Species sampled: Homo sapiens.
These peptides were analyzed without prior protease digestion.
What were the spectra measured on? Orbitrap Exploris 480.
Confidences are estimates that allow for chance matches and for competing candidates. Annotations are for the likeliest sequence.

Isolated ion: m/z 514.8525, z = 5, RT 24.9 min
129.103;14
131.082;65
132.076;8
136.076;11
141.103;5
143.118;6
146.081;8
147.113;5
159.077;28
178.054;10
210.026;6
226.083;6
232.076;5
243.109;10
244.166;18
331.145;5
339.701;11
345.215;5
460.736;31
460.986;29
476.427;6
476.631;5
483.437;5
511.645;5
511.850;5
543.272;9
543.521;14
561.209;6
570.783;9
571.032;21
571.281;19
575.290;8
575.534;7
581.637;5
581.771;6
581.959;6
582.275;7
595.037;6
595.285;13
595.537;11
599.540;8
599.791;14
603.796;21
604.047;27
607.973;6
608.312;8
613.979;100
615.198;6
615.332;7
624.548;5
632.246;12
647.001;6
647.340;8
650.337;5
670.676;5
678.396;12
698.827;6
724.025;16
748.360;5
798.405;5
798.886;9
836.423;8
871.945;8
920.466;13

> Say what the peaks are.
129.103 = y1-H2O, 131.082 = a2, 136.076 = imm Y, 147.113 = y1, 159.077 = b2, 232.076 = C[+57.0215]A internal, 243.109 = NQ internal, 244.166 = y2, 331.145 = C[+57.0215]AV internal, 339.701 = y6 2+, 345.215 = y3, 561.209 = b5, 613.979 = y16 3+, 632.246 = b6, 647.001 = y17 3+, 647.340 = y17 3+ isotope, 670.676 = y18 3+, 678.396 = y6, 724.025 = y19 3+, 748.360 = b14-NH3 2+, 836.423 = y14 2+, 871.945 = y15 2+, 920.466 = y16 2+

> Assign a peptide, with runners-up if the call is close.
SANQC[+57.0215]AVPAKDRVDC[+57.0215]GYPHVTPK, 99%